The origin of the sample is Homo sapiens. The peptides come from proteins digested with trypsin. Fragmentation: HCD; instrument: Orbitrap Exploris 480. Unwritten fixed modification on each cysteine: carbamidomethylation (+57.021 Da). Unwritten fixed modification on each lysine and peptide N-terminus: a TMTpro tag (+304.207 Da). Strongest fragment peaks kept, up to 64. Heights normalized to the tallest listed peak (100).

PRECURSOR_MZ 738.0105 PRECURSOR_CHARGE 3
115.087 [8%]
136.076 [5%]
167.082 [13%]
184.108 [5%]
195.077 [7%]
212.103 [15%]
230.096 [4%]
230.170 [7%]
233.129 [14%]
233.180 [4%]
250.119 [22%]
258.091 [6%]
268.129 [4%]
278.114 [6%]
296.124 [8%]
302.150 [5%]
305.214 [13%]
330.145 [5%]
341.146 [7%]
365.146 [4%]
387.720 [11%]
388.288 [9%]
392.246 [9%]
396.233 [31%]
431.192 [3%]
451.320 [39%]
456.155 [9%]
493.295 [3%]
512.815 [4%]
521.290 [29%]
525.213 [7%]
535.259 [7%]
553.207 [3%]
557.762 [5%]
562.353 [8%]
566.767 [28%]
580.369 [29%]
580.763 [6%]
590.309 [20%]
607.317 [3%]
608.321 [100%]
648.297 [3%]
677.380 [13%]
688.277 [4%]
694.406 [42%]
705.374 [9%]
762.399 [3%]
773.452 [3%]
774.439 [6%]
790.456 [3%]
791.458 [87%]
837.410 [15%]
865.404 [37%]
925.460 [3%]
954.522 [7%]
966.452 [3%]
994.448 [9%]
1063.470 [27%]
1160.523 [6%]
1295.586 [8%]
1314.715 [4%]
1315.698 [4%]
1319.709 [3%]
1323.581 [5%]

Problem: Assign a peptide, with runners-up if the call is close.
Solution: SESPCES(ph)PYPNEK, 0.99

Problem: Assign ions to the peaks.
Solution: 451.32 is y1, 580.37 is y2, 694.41 is y3, 791.46 is y4, 396.23 is y4^2, 954.52 is y5, 392.25 is b1, 521.29 is b2, 608.32 is b3, 705.37 is b4, 865.40 is b5, 994.45 is b6, 562.35 is y2-H2O, 677.38 is y3-NH3, 773.45 is y4-H2O, 774.44 is y4-NH3, 387.72 is y4-NH3^2, 590.31 is b3-H2O, 1063.47 is b7-H3PO4, 1160.52 is b8-H3PO4, 1323.58 is b9-H3PO4, 493.30 is a2, 837.41 is a5, 966.45 is a6, 184.11 is internal-PN-CO, 212.10 is internal-PN, 230.10 is internal-PC-CO, 258.09 is internal-PC, 341.15 is internal-PNE, 136.08 is immonium Y, 305.21 is intact tag

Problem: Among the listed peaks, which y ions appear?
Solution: y1, y2, y3, y4 and y5.